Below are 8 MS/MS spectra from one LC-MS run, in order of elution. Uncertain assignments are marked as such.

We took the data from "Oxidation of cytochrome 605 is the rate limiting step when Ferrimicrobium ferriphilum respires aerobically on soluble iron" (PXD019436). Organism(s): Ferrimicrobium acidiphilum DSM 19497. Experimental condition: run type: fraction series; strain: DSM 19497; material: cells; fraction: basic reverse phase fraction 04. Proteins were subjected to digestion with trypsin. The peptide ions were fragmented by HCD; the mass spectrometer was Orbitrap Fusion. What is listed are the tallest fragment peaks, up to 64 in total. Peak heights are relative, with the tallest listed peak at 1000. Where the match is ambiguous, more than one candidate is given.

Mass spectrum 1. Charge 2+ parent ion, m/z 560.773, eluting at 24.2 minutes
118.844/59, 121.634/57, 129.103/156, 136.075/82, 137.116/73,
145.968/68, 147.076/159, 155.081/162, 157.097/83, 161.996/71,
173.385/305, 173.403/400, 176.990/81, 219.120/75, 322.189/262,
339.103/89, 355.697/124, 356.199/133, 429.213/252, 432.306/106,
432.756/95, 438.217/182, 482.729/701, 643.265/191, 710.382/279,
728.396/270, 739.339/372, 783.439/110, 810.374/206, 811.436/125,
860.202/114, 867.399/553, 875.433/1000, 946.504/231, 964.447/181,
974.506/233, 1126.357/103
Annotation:
129.103	a2
157.097	b2
322.189	y2
482.729	y10 2+
739.339	y7
810.374	y8
867.399	y9
964.447	y10
Best hit: GVPGAGASSDFR (90%)
Elemental formula: C47H73N15O17; Calculated monoisotopic mass: 1119.5309 Da; Observed mass: 1119.531 Da; Residues the ladder does not order: G1-V2, G6-D10, F11-R12

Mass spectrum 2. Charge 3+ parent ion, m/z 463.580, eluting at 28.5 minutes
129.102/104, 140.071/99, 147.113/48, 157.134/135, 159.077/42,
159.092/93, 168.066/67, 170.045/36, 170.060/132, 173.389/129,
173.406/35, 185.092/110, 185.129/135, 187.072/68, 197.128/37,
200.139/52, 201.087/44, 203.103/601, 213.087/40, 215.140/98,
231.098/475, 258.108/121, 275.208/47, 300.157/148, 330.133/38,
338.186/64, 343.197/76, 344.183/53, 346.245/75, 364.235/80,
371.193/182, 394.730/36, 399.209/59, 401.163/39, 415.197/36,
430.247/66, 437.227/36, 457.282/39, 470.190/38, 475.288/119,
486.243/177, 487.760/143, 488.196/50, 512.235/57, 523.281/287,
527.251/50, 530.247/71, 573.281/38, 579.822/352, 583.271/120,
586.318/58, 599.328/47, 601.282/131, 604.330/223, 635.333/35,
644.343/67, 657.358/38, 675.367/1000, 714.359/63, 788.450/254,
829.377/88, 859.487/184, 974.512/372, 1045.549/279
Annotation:
129.102	y1-H2O
147.113	y1
157.134	int(IA-CO)
159.077	int(AD-CO)
185.129	int(IA)
187.072	int(AD)
200.139	int(AK)
201.087	int(AE)
203.103	a2
213.087	b2-H2O
231.098	b2
258.108	int(ADA)
275.208	y2
300.157	int(IAD)
338.186	y6 2+
344.183	b3
346.245	y3
371.193	int(IADA)
394.730	y7 2+
401.163	int(AEQ[+0.9840]A)
430.247	y8 2+
475.288	y4
487.760	y9 2+
512.235	b5-H2O
523.281	y10 2+
530.247	b5
579.822	y11 2+
583.271	b6-H2O
586.318	y5-H2O
601.282	b6
604.330	y5
635.333	y12-H2O 2+
644.343	y12 2+
657.358	y6-H2O
675.367	y6
714.359	b7
788.450	y7
859.487	y8
974.512	y9
1045.549	y10
Best hit: TEIADAIAEQ[+0.9840]AKK (99%)
Elemental formula: C59H101N15O23; Calculated monoisotopic mass: 1387.7195 Da; Observed mass: 1387.718 Da; Residues the ladder does not order: none

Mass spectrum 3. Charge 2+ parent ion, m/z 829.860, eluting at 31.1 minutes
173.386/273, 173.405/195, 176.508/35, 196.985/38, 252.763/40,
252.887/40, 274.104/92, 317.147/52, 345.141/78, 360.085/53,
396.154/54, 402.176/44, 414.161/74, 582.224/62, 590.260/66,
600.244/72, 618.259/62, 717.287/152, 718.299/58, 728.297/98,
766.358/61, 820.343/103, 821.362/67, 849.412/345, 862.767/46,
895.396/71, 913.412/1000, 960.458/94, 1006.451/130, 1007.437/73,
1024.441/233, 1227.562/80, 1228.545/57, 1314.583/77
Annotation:
274.104	b3
317.147	a4
345.141	b4
402.176	int(SWQ)
414.161	b5-H2O
590.260	a6
600.244	b6-H2O
618.259	b6
717.287	y6
728.297	b7-H2O
849.412	y8-CH4SO
895.396	y8-H2O
913.412	y8
1024.441	y9-NH3
1227.562	y10
1314.583	y11
Best hit: TDGASWQPVGDM[+15.9949]LHE (85%)
Elemental formula: C70H103N19O26S; Calculated monoisotopic mass: 1657.7042 Da; Observed mass: 1657.705 Da; Residues the ladder does not order: T1-G3, P8-V9, G10-E15

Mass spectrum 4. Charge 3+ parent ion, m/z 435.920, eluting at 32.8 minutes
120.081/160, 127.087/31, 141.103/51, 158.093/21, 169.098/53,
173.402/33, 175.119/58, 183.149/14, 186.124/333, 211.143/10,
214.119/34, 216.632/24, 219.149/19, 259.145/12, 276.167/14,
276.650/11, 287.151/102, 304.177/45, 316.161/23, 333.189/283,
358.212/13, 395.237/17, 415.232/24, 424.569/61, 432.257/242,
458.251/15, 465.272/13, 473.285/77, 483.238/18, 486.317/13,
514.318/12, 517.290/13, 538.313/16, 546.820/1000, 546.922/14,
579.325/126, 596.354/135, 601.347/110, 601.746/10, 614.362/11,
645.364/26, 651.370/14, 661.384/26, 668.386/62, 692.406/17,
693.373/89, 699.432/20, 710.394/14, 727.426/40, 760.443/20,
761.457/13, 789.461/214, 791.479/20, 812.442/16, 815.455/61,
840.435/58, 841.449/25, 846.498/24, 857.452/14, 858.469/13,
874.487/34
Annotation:
120.081	imm. F
158.093	y1-NH3
175.119	y1
183.149	int(PI-CO)
186.124	a2
211.143	int(PI)
214.119	b2
216.632	y4 2+
259.145	b4 2+
276.167	y2
304.177	int(FR)
316.161	y3-NH3
333.189	y3
358.212	int(PIF)
395.237	y7 2+
415.232	y4-NH3
432.257	y4
473.285	y8 2+
514.318	int(FRPI)
517.290	b4
546.820	y9 2+
579.325	y5
596.354	y10 2+
692.406	y6
699.432	a6
710.394	b6-NH3
727.426	b6
789.461	y7
846.498	a7
874.487	b7
Best hit: NVFRPIFVGTR (99%)
Elemental formula: C61H96N18O14; Calculated monoisotopic mass: 1304.7353 Da; Observed mass: 1304.738 Da; Residues the ladder does not order: none

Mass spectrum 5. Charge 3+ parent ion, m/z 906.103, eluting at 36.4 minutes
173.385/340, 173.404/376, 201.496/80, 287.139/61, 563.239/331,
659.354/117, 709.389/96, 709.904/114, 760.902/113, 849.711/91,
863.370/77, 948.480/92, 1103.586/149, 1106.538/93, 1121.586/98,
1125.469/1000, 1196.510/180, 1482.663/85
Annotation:
563.239	y10 2+
1103.586	b11-H2O
1121.586	b11
1125.469	y10
1196.510	y11
Best hit: ITLSSASFNTVITNAAPC[+57.0215]TSSQASC[+57.0215]K (60%)
Observed mass: 2715.287 Da

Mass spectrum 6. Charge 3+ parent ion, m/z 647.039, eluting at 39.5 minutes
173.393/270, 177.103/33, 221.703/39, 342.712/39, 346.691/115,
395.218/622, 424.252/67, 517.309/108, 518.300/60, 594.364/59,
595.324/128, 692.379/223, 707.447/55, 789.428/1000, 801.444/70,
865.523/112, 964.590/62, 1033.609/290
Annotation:
346.691	y6 2+
395.218	y7 2+
594.364	b6
595.324	y5
692.379	y6
707.447	b7
789.428	y7
865.523	b9
964.590	b10
1033.609	b11-H2O
Best hit: IPALAQLTGVSVPPPPRPE (90%)
Elemental formula: C89H147N23O25; Calculated monoisotopic mass: 1938.0938 Da; Observed mass: 1938.095 Da; Residues the ladder does not order: I1-Q6, T8-G9, S11-V12, P15-E19

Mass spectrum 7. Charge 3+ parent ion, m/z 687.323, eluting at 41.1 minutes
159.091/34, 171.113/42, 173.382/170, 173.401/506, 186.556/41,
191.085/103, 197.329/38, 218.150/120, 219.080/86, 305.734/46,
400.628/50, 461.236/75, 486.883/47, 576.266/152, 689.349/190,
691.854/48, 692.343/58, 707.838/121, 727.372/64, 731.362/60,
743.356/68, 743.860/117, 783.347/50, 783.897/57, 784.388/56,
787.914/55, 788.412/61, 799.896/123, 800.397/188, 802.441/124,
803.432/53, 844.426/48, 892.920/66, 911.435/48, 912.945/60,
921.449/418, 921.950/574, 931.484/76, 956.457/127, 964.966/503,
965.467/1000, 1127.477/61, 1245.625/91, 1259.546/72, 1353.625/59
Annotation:
159.091	imm. W
191.085	a2
218.150	y2
219.080	b2
461.236	y4
576.266	y5
689.349	y6
707.838	y11 2+
743.356	y12 2+
743.860	y12 2+ 13C
799.896	y13 2+
800.397	y13 2+ 13C
802.441	y7
912.945	y15-NH3 2+
921.449	y15 2+
921.950	y15 2+ 13C
931.484	y8
956.457	y16-NH3 2+
964.966	y16 2+
965.467	y16 2+ 13C
1353.625	b11-H2O
Best hit: MSGWLAHW[+31.9898]QELLDQDAK (80%)
Observed mass: 2058.947 Da

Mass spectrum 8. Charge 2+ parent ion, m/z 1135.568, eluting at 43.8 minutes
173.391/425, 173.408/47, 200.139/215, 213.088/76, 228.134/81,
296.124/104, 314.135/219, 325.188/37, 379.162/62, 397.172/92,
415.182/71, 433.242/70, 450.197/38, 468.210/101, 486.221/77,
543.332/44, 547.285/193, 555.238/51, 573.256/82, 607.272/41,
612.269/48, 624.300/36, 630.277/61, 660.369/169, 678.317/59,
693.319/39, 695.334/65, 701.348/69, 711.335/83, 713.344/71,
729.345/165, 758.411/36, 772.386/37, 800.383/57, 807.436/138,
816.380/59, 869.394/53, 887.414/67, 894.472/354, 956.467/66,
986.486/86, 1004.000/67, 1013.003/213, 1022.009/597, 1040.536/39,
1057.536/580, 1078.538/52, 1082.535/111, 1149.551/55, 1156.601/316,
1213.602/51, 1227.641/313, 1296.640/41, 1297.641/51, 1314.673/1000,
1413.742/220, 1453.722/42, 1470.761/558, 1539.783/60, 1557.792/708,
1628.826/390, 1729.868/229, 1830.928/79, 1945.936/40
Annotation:
200.139	a2
213.088	int(PD)
228.134	b2
296.124	int(PDT-H2O)
314.135	int(PDT)
325.188	b3
415.182	int(PDTT)
433.242	y4
486.221	int(PDTTA)
547.285	y5
573.256	int(PDTTAS)
624.300	b6-H2O
660.369	y6
695.334	b7-H2O
713.344	b7
772.386	a8
800.383	b8
807.436	y7
894.472	y8
956.467	b10
1013.003	y20-H2O 2+
1022.009	y20 2+
1057.536	y9
1078.538	y21 2+
1156.601	y10
1213.602	b13
1227.641	y11
1297.641	y12-NH3
1314.673	y12
1413.742	y13
1453.722	y14-NH3
1470.761	y14
1539.783	y15-H2O
1557.792	y15
1628.826	y16
1729.868	y17
1830.928	y18
1945.936	y19
Best hit: NLPDTTASGVSAVYSFLNSQAK (99%)
Elemental formula: C99H156N26O35; Calculated monoisotopic mass: 2269.1226 Da; Observed mass: 2269.121 Da; Residues the ladder does not order: S19-K22